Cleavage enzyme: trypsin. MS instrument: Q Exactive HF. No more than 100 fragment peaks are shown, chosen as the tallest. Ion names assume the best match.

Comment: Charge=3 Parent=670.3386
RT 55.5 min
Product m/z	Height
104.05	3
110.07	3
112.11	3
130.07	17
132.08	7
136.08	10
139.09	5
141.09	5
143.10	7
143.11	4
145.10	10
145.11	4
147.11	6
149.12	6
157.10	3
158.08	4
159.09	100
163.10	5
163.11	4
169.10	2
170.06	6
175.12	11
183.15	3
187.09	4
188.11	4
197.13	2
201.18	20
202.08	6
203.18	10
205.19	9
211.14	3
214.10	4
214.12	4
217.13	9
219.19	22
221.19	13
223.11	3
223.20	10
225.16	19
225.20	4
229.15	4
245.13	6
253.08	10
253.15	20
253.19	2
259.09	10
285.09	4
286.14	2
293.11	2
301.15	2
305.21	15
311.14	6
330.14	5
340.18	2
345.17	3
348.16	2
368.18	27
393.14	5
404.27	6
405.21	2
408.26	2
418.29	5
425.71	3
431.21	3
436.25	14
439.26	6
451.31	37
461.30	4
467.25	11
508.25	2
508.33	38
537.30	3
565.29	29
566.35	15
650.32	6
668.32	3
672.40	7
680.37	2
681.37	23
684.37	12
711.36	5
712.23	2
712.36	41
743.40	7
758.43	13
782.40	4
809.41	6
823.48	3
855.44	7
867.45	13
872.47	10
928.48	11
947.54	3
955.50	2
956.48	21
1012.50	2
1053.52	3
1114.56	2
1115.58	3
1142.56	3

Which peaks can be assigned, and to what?
- 159.09: immonium W
- 712.36: b3
- 451.31: y1
- 565.29: b2
- 681.37: y3
- 956.48: b5
- 436.25: b1
- 867.45: y4
- 684.37: a3
- 928.48: a5
- 809.41: b4
- 431.21: internal PFW
- 1053.52: y5
- 537.30: a2
- 425.71: y4-NH3++
- 104.05: immonium M
- 1142.56: b6
- 408.26: a1
- 1114.56: a6

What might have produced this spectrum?
[iTRAQ8plex]-MEFPFWWDDK[iTRAQ8plex]
Reliability: firm, 99%

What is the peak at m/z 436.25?
m/z 436.25 is b1: the first residue (M), charge 1+.

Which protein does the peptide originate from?
Hemocyanin subunit L1 (A0A059TGC6), residues 222 to 231 (other genes whose proteins hold it: 3).